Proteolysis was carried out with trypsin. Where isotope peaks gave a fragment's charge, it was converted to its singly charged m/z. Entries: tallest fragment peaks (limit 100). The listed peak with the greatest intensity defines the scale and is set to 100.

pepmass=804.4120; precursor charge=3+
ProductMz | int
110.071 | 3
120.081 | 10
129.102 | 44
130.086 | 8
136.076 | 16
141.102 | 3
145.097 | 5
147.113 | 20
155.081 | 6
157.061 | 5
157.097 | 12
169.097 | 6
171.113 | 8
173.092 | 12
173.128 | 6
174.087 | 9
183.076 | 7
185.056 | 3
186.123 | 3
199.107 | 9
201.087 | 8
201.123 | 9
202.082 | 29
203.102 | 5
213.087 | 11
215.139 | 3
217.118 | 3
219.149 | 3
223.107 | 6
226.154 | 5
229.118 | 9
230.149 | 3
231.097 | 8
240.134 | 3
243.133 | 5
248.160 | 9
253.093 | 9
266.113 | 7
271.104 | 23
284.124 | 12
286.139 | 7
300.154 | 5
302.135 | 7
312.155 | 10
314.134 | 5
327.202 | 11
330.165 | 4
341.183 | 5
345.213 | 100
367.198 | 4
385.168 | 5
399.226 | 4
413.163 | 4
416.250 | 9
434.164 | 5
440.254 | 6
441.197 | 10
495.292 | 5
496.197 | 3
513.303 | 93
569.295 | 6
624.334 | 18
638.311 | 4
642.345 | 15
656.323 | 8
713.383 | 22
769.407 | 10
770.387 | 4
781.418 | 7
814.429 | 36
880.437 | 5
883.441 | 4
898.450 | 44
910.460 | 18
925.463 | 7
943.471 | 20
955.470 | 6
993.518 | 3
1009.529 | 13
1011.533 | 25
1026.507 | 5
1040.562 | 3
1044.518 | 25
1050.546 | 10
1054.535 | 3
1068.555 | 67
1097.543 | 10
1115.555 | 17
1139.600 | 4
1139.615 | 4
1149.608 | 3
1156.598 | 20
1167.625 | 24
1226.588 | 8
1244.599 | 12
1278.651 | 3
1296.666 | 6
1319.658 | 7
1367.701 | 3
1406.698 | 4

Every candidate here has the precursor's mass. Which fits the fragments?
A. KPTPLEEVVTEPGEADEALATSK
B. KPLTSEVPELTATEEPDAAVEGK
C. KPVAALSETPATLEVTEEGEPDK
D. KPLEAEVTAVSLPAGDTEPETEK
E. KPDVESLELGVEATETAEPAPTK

Answer E: KPDVESLELGVEATETAEPAPTK.

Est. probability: 0.99
Assigned peaks:
129.102: y1-H2O
130.086: y1-NH3
141.102: int(PA-CO)
145.097: int(AT-CO)
147.113: y1
155.081: int(AT-H2O)
157.097: int(GV)
169.097: int(PA)
171.113: int(LG)
173.092: int(AT)
173.128: int(SL-CO)
183.076: int(EA-H2O)
199.107: int(PT)
201.087: int(EA)
201.123: int(SL)
203.102: int(TE-CO)
213.087: int(PD)
215.139: int(LE-CO)
226.154: b2
229.118: int(VE)
230.149: y2-H2O
231.097: int(TE)
243.133: int(LE)
248.160: y2
284.124: int(EAT-H2O)
286.139: int(GVE)
300.154: int(ELG)
302.135: int(EAT)
312.155: int(PDV)
327.202: y3-H2O
330.165: int(ESL)
341.183: b3
345.213: y3
367.198: int(PAPT)
399.226: y4-NH3
416.250: y4
440.254: b4
441.197: int(PDVE)
495.292: y5-H2O
513.303: y5
569.295: b5
624.334: y6-H2O
638.311: b6-H2O
642.345: y6
656.323: b6
713.383: y7
769.407: b7
814.429: y8
880.437: b8-H2O
898.450: b8
925.463: y9-H2O
943.471: y9
993.518: b9-H2O
1011.533: b9
1026.507: y10-H2O
1040.562: a10
1044.518: y10
1050.546: b10-H2O
1068.555: b10
1097.543: y11-H2O
1115.555: y11
1149.608: b11-H2O
1167.625: b11
1226.588: y12-H2O
1244.599: y12
1278.651: b12-H2O
1296.666: b12
1367.701: b13